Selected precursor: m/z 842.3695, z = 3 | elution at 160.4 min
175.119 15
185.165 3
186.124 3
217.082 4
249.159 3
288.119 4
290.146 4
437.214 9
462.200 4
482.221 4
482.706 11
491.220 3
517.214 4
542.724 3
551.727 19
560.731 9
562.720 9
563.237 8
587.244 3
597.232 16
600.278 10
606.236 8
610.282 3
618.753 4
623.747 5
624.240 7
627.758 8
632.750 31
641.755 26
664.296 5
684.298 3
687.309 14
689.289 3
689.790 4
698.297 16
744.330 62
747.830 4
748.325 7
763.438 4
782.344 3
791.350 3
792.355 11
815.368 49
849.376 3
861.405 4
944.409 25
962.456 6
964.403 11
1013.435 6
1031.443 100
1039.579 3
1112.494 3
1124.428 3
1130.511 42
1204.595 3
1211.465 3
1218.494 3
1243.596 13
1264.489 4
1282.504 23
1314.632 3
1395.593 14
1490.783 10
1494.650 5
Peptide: K(+57.02)M(+15.99)ETTQGDC(+57.02)SALVSEAGSYFDR (0.55) or (+57.02)-KM(+15.99)ETTQGDC(+57.02)SALVSEAGSYFDR (0.30)
The doubt is over which residue is modified.
Observed mass: 2524.087 Da
Peak labels (top candidate): y9 1031.443 | y6 744.330 | y7 815.368 | y10 1130.511 | b11-H2O(2+) 632.750 | b11(2+) 641.755 | y8 944.409 | b11 1282.504 | b10-H2O(2+) 597.232 | b12(2+) 698.297 | y1 175.119 | y5 687.309 | b12 1395.593 | y11 1243.596 | b8 964.403 | b8(2+) 482.706 | b6 792.355 | y4 600.278 | b9(2+) 562.720 | y3 437.214 | b10(2+) 606.236 | y9-H2O 1013.435 | b13 1494.650 | b5 664.296 | SEA internal 288.119 | b3 462.200 | SE internal 217.082 | y2 290.146 | b11-H2O 1264.489 | b13(2+) 747.830 | b12-NH3(2+) 689.790 | y12 1314.632 | b10 1211.465 | b12-H2O(2+) 689.289 | b14-H2O(2+) 782.344 | b7 849.376 | b14(2+) 791.350 | y10-H2O 1112.494 | b9 1124.428

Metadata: Sample conditions: organism: Synechococcus; treatment: cyanophage infection. Digestion was done with trypsin. These are HCD spectra acquired on Q Exactive.